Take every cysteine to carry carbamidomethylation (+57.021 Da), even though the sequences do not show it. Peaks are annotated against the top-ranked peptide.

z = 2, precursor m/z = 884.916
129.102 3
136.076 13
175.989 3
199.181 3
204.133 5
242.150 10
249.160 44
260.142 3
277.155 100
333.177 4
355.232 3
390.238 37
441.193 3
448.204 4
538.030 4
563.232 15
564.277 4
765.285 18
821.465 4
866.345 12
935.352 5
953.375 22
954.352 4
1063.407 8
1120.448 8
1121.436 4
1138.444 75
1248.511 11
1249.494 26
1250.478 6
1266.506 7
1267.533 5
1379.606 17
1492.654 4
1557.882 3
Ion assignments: 204.133 = y2 | 333.177 = y3 | 448.204 = y4 | 563.232 = y5 | 765.285 = y7 | 866.345 = y8 | 953.375 = y9 | 1138.444 = y11 | 1266.506 = y12 | 1379.606 = y13 | 1492.654 = y14 | 277.155 = b2 | 390.238 = b3 | 129.102 = y1-H2O | 935.352 = y9-H2O | 1063.407 = y10-H2O | 1120.448 = y11-H2O | 1121.436 = y11-NH3 | 1248.511 = y12-H2O | 1249.494 = y12-NH3 | 249.160 = a2 | 242.150 = int. LQ | 355.232 = int. LLQ | 136.076 = imm Y
Proposed peptide: IYLLQGQSTSDDDEGK
Match probability: 0.99
Chemical formula: C74H117N19O31
Share of listed intensity explained: 92%
Backbone bonds with an ion: 11 of 15
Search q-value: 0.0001
Protein: Tonsoku-like protein (LOC113503820, A0A7E5WMU5)
Location: 112-127
Residues whose order the peaks leave open: I1-Y2, G6-Q7, S10-D11, G15-K16

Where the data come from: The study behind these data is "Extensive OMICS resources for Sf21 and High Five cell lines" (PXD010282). Species in the dataset: Spodoptera frugiperda and Trichoplusia ni. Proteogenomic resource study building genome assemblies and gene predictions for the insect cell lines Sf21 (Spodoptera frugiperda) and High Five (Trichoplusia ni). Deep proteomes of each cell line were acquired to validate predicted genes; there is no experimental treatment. Sample conditions: strain: High Five; material: cells; extract: tryptic peptides, high pH reversed-phase prefractionated; method: MaxQuant Andromeda peak list, HCD FTMS. Digestion protease: trypsin. Charge deconvolution was applied to those fragments whose charge was readable.